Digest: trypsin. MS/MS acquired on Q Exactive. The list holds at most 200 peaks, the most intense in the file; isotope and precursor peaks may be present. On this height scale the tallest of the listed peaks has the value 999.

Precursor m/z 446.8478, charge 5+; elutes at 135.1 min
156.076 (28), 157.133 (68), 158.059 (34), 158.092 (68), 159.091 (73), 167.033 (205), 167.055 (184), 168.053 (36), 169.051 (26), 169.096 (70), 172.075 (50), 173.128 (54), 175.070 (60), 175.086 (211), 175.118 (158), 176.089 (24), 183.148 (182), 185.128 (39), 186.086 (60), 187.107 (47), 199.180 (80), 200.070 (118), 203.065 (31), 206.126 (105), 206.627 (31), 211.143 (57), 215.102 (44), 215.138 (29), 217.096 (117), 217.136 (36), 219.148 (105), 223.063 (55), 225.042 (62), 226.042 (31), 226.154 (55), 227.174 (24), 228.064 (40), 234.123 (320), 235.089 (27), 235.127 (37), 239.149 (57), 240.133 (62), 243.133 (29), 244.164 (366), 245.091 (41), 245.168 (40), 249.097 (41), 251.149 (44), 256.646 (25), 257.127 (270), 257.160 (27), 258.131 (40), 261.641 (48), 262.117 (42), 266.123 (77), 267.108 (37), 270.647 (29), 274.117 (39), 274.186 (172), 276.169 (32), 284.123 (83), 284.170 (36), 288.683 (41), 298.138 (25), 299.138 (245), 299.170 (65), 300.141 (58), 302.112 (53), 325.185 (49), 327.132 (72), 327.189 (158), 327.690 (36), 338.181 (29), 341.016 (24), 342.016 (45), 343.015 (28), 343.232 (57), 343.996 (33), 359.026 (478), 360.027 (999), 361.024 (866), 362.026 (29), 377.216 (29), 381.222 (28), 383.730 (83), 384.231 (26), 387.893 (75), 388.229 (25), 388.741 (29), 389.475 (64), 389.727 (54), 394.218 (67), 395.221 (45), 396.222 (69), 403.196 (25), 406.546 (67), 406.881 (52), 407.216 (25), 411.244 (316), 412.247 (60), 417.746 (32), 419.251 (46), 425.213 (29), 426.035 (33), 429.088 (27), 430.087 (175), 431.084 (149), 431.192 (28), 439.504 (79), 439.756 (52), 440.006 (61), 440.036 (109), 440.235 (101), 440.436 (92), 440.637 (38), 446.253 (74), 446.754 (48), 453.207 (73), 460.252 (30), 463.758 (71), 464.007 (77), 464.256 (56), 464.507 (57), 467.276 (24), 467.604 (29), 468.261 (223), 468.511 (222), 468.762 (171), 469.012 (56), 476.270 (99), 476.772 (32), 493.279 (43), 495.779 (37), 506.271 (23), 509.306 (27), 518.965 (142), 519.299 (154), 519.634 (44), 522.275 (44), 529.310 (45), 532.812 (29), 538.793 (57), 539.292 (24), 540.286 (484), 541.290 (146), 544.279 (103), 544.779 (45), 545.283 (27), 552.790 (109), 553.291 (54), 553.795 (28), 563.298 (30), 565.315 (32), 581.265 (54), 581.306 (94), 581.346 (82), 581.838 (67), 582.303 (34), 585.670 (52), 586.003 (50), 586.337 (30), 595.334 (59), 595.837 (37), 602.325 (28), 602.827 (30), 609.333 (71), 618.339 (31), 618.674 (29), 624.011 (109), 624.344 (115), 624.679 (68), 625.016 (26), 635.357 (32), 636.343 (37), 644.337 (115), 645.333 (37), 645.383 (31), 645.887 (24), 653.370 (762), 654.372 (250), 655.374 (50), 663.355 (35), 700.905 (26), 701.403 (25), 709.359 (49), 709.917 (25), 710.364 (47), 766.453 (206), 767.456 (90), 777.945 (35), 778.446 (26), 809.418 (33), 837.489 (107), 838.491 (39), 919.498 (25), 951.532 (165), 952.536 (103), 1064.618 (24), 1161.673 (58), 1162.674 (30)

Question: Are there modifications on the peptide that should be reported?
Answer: The answer is no.

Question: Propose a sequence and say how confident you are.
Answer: NFVDSLHQKPINAIIEHVR (0.99)

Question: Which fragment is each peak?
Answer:
y(5)	653.370
y(4)	540.286
a(2)	234.123
y(3)	411.244
y(5) M+1	654.372
y(6)	766.453
y(2)	274.186
y(8)	951.532
y(5)^2	327.189
y(1)	175.118
y(13)^3 M+1	519.299
y(4) M+1	541.290
y(13)^3	518.965
y(16)^3 M+1	624.344
y(16)^3	624.011
y(7)	837.489
y(3)^2	206.126
y(8) M+1	952.536
y(8)^2	476.270
y(6) M+1	767.456
y(6)^2	383.730
y(10)^3	387.893
DSLH internal	453.207
PINA internal	396.222
y(1)-NH3	158.092
y(16)^3 M+2	624.679
y(3)-NH3	394.218
INA internal	299.170
y(3) M+1	412.247
y(10)	1161.673
y(15)^3	585.670
y(5) M+2	655.374
y(15)^3 M+1	586.003
PIN internal	325.185
y(4)-H2O^2	261.641
y(7)^2	419.251
y(4)-H2O	522.275
y(13)^3 M+2	519.634
b(2)	262.117
b(2)-NH3	245.091
y(7) M+1	838.491
a(2) M+1	235.127
y(5)-NH3	636.343
y(5)^2 M+1	327.690
y(13)^2	777.945
y(8)^2 M+1	476.772
y(5)-H2O	635.357
y(3)^2 M+1	206.627
y(11)^2	645.383
y(15)^3 M+2	586.337
y(10) M+1	1162.674
SLH internal	338.181
y(9)^2	532.812
y(4)^2	270.647
y(2)-NH3	257.160
PINAI internal	509.306
y(6)^2 M+1	384.231
y(16)^3 M+3	625.016
y(12)-NH3^2	700.905
y(13)^2 M+1	778.446
y(12)-NH3^2 M+1	701.403
y(10)^3 M+1	388.229
y(9)	1064.618
y(11)^2 M+1	645.887

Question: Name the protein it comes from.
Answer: Staphylococcal nuclease domain-containing protein (SND1, A0A671Z3A8), residues 185 to 203.